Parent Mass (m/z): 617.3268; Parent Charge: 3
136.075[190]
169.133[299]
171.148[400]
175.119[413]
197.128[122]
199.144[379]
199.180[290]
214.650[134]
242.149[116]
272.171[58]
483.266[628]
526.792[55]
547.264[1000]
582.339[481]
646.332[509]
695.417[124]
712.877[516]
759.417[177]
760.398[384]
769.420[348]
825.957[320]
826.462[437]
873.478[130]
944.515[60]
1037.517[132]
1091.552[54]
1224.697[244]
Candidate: KVFDGVNLAM(ox)LVGAM(ox)PR
Estimated confidence: 99%
Mods: oxidation on M10 and oxidation on M15
Elemental formula: C81H136N22O23S2
Calculated mass: 1848.9590 Da
Precursor mass error: -0.2 ppm
Annotation: 175.119 [y1], 272.171 [y2], 483.266 [y5-CH4SO], 547.264 [y5], 646.332 [y6], 695.417 [y7-CH4SO], 759.417 [y7], 760.398 [b7], 873.478 [b8], 944.515 [b9], 1091.552 [b10]

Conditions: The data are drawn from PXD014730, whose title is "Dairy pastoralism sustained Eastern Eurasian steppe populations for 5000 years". The proteins had been digested by trypsin. Recorded on Q Exactive.